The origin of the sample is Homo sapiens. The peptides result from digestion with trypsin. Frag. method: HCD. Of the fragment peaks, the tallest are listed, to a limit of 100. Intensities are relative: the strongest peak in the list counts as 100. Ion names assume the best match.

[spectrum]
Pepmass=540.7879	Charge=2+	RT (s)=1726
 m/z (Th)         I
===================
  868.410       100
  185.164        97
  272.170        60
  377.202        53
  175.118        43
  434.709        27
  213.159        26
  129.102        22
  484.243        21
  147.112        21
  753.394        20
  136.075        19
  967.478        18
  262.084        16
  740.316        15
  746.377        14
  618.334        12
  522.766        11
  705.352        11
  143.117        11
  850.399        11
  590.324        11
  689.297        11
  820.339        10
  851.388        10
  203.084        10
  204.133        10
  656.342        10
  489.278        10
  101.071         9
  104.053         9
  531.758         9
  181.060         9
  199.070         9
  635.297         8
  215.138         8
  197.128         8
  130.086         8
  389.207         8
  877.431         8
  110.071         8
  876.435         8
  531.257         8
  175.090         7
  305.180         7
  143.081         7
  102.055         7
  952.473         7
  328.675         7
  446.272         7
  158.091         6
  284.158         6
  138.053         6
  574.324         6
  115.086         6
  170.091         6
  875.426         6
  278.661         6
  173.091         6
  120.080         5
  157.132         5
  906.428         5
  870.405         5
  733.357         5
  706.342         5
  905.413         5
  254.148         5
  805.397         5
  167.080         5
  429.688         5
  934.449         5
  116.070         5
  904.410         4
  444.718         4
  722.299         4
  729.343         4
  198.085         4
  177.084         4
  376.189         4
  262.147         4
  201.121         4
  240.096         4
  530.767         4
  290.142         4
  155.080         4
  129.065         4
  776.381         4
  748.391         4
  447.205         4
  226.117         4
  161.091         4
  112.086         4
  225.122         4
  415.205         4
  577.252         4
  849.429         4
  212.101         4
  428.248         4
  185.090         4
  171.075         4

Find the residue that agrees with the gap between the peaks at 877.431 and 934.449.
The residue mass of glycine (G) is 57.021, which matches the gap of 57.018.

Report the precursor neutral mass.
Applying (m/z − 1.00728) × 2 yields 1079.561 Da.

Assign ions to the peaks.
147.112 y1
204.133 y2
305.180 y3
590.324 y5
705.352 y6
868.410 y7
434.709 y7(2+)
967.478 y8
484.243 y8(2+)
213.159 b2
877.431 b7
934.449 b8
129.102 y1-H2O
130.086 y1-NH3
850.399 y7-H2O
851.388 y7-NH3
185.164 a2
102.055 immonium E
112.086 immonium R-NH3
136.075 immonium Y

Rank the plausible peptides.
LVYDRETGK
Chance of being right: 0.99
Alternatives: n/a